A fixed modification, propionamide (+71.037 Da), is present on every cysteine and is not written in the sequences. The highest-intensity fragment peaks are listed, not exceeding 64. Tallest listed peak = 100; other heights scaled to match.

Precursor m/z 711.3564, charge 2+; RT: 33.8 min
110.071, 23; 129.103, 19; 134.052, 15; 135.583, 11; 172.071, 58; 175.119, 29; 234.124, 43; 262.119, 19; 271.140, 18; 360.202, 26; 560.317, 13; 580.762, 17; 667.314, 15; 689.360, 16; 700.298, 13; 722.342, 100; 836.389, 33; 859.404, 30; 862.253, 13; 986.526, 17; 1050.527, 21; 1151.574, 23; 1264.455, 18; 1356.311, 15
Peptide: GNVTTIM(+15.99)ETVGQR
Confidence: near certain
PTMs: oxidation on M7; Elemental formula: C57H100N18O22S; Calculated mass: 1420.6980 Da; Precursor error: +0.2 ppm; Intensity explained: 42%; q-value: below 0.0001; Source protein: Complex I assembly factor ACAD9, mitochondrial (ACAD9, A0A3Q1MP25); Protein positions: 457-469; Protein's organism: Bos taurus; Precursor neutral mass: 1420.698 Da; Order not shown by the fragments: G1-N2, T5-I6, T9-V10, G11-Q12
Peaks accounted for: 172.071: b2 | 175.119: y1 | 271.140: b3 | 360.202: y3 | 560.317: y5 | 689.360: y6 | 836.389: y7 | 986.526: y9-CH4SO | 1050.527: y9 | 1151.574: y10

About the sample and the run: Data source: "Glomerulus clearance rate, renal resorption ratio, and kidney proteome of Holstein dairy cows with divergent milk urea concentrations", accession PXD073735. The sample comes from Bos taurus. Conditions of this sample: strain: German Holstein; material: kidney cortex and medulla; medium: total mixed ration, 15% crude protein. Enzymatic digestion was performed using trypsin. Tandem mass spectra were obtained on Q Exactive HF.